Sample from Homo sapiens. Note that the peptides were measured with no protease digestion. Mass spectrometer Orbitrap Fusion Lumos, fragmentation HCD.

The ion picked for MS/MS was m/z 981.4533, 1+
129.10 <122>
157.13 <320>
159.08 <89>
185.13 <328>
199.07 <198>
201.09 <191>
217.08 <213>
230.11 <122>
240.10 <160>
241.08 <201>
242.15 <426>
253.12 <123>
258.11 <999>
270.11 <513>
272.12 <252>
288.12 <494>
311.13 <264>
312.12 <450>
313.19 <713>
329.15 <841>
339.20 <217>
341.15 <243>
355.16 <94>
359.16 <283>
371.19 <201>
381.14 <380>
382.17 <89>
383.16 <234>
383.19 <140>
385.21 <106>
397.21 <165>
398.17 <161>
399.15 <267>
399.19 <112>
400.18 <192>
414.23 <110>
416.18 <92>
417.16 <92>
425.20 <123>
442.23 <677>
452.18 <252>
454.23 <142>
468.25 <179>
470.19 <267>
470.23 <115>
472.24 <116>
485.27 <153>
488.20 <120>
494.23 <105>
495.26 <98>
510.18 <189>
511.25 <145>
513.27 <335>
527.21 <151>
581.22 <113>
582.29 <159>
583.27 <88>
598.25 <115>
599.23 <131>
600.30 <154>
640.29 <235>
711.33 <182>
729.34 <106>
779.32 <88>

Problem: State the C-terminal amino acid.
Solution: Y = tyrosine.

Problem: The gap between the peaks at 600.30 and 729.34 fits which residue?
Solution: The spacing comes out at 129.04. That corresponds to glutamate (E), residue mass 129.04.

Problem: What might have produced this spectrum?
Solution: ALQEASEAY, 99%

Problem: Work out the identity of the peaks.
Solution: y2 = 253.12, b2 = 185.13, b3 = 313.19, b4 = 442.23, b5 = 513.27, b6 = 600.30, b7 = 729.34, y7-H2O = 779.32, b4-NH3 = 425.20, b5-H2O = 495.26, b6-H2O = 582.29, b6-NH3 = 583.27, b7-H2O = 711.33, a2 = 157.13, a4 = 414.23, a5 = 485.27, int. EAS-H2O = 270.11, int. EAS = 288.12, int. QEA-H2O = 311.13, int. QEA = 329.15, int. ASEA = 359.16, int. LQE = 371.19, int. QEAS = 416.18, int. EASE = 417.16

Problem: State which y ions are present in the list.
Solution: y2.